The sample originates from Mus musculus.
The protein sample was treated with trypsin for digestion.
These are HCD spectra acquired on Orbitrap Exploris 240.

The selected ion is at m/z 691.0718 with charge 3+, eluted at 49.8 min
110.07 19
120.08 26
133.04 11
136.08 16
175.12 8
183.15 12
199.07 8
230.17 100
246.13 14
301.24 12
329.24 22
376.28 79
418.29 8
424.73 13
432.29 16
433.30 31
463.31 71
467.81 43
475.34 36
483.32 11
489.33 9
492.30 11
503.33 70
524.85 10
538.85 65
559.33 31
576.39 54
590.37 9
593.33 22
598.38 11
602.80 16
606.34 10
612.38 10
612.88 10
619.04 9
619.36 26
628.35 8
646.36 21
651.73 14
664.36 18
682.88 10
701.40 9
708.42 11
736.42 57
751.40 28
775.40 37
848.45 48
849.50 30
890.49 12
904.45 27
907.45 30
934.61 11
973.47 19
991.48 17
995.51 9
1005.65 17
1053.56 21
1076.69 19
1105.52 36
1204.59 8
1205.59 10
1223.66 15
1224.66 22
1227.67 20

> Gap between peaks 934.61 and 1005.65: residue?
Observed 71.04, residue mass 71.04, matched to alanine (A).

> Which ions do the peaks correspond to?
{"y1": 376.28, "y2": 433.30, "y3": 593.33, "y4": 664.36, "y5": 751.40, "y6": 848.45, "y6^2": 424.73, "y7": 995.51, "b3^2": 432.29, "b4": 934.61, "b4^2": 467.81, "b5": 1005.65, "b5^2": 503.33, "b6": 1076.69, "b6^2": 538.85, "b7^2": 612.38, "immonium F": 120.08, "immonium C(cam)": 133.04, "immonium Y": 136.08, "intact tag": 230.17, "b7^2 isotope": 612.88}

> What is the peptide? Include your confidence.
(tmt)-K(tmt)YLAAAFPSAC(cam)GK(tmt) (prob. 99%)

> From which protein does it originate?
Phosphoenolpyruvate carboxykinase, cytosolic [GTP] (Pck1, Q9Z2V4), residues 278 to 290.